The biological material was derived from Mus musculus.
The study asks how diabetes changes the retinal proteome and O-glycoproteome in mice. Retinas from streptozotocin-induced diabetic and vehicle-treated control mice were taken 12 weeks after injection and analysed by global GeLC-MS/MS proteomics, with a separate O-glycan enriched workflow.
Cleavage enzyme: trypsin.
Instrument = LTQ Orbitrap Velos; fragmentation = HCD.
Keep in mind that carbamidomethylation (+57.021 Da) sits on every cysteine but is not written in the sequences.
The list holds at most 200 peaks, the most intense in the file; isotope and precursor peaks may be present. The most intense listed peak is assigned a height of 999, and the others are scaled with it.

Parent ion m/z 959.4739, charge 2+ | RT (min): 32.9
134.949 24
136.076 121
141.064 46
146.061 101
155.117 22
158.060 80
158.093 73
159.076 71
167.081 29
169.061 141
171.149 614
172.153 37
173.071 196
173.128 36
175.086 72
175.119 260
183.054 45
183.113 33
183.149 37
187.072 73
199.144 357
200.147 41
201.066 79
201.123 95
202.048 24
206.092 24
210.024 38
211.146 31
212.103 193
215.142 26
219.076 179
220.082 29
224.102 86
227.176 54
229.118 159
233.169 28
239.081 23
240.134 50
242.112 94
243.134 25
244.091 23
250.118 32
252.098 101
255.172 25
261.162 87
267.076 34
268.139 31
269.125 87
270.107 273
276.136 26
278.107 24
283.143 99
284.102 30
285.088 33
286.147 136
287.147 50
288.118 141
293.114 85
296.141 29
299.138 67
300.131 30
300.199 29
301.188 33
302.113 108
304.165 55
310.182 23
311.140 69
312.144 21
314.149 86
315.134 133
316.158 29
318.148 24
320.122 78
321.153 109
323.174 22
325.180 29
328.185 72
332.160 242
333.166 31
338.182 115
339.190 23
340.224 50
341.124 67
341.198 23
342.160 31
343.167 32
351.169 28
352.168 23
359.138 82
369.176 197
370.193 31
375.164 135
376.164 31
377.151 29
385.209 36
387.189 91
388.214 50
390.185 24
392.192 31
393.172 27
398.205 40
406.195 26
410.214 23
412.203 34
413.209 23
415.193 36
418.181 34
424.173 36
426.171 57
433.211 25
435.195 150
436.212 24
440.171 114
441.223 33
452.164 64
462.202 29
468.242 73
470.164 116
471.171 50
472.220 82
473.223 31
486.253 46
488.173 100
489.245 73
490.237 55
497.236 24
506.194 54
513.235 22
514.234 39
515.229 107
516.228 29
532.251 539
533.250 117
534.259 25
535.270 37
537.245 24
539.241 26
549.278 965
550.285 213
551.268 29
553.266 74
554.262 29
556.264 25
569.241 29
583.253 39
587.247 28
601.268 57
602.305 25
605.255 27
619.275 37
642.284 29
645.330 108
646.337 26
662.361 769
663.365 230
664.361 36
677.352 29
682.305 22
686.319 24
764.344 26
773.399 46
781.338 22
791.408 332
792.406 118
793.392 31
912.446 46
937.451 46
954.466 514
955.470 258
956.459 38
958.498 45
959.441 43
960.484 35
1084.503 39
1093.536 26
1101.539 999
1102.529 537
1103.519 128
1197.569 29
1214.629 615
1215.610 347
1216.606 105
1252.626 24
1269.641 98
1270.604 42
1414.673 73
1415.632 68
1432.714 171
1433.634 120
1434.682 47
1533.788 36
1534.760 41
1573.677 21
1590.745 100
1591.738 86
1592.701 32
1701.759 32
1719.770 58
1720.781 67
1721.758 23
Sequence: VVEGTW(diox)IFYELPNYR
ID confidence: highly likely, 90%
Molecular formula: C91H128N20O26
Calculated monoisotopic mass: 1916.9309 Da
Share of listed intensity explained: 61%
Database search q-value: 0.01
Organism: Mus musculus
Residues the ladder does not order: P12-N13
Marked peaks: 175.119 [y1], 338.182 [y2], 549.278 [y4], 662.361 [y5], 791.408 [y6], 954.466 [y7], 1101.539 [y8], 551.268 [y8(2+)], 1214.629 [y9], 1432.714 [y10], 1590.745 [y12], 1719.770 [y13], 199.144 [b2], 328.185 [b3], 385.209 [b4], 486.253 [b5], 158.093 [y1-NH3], 321.153 [y2-NH3], 435.195 [y3-NH3], 532.251 [y4-NH3], 645.330 [y5-NH3], 773.399 [y6-H2O], 937.451 [y7-NH3], 1084.503 [y8-NH3], 1414.673 [y10-H2O], 1701.759 [y13-H2O], 310.182 [b3-H2O], 468.242 [b5-H2O], 686.319 [b6-H2O], 171.149 [a2], 141.064 [int GT-H2O], 159.076 [int GT], 169.061 [int EG-H2O], 183.149 [int LP-CO], 187.072 [int EG], 201.123 [int VE-CO], 211.146 [int LP], 212.103 [int PN], 229.118 [int VE], 243.134 [int EL], 261.162 [int IF], 270.107 [int EGT-H2O], 283.143 [int FY-CO], 288.118 [int EGT], 293.114 [int YE], 302.113 [int TW(diox)-H2O], 304.165 [int W(diox)I-CO], 311.140 [int FY], 320.122 [int TW(diox)], 332.160 [int W(diox)I], 375.164 [int PNY], 387.189 [int VEGT], 406.195 [int YEL], 433.211 [int TW(diox)I], 553.266 [int IFYE], 136.076 [Y immonium], 172.153 [a2 isotope], 200.147 [b2 isotope], 312.144 [int FY isotope], 333.166 [int W(diox)I isotope], 376.164 [int PNY isotope], 533.250 [y4-NH3 isotope], 550.285 [y4 isotope], 646.337 [y5-NH3 isotope], 663.365 [y5 isotope], 792.406 [y6 isotope], 955.470 [y7 isotope], 1591.738 [y12 isotope], 1720.781 [y13 isotope]